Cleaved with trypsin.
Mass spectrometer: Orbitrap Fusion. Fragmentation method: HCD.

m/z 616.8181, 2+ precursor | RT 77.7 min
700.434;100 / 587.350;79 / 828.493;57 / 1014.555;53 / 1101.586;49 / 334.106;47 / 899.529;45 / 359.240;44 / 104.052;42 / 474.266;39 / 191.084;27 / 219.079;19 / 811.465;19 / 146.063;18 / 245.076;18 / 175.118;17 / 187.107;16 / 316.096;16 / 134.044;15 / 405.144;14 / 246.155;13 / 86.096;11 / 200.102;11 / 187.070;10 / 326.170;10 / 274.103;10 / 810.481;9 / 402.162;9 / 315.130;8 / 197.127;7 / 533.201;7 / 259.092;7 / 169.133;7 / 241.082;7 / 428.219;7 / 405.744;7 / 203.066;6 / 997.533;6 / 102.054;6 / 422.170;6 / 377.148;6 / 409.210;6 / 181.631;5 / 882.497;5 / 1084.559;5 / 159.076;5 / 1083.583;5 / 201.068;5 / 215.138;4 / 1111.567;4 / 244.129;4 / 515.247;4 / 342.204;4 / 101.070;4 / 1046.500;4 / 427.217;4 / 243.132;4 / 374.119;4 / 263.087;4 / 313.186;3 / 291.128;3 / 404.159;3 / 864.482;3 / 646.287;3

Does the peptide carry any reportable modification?
No reportable modification.

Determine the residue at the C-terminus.
It is arginine (R).

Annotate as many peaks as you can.
175.118 → y(1) +R
246.155 → y(2) +A
359.240 → y(3) +I
474.266 → y(4) +D
587.350 → y(5) +L
700.434 → y(6) +L
828.493 → y(7) +Q
899.529 → y(8) +A
1014.555 → y(9) +D
1101.586 → y(10) +S
219.079 → b(2) +MS
334.106 → b(3) +D
405.144 → b(4) +A
533.201 → b(5) +Q
646.287 → b(6) +L
342.204 → y(6)-NH3^2+
810.481 → y(7)-H2O
811.465 → y(7)-NH3
405.744 → y(7)-H2O^2+
882.497 → y(8)-NH3
997.533 → y(9)-NH3
1083.583 → y(10)-H2O
1084.559 → y(10)-NH3
201.068 → b(2)-H2O
316.096 → b(3)-H2O
191.084 → a(2)
377.148 → a(4)
159.076 → internal-DA-CO
187.070 → internal-DA
200.102 → internal-AQ
203.066 → internal-SD
274.103 → internal-SDA
313.186 → internal-AQL
315.130 → internal-DAQ
402.162 → internal-SDAQ
86.096 → immonium L/I
101.070 → immonium Q
104.052 → immonium M

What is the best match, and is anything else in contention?
- MSDAQLLDIAR 99%

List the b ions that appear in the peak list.
b2, b3, b4, b5 and b6.

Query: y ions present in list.
y1, y2, y3, y4, y5, y6, y7, y8, y9 and y10.

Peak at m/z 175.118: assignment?
The signal at m/z 175.118 is annotated y(1): the last residue (R), charge 1+.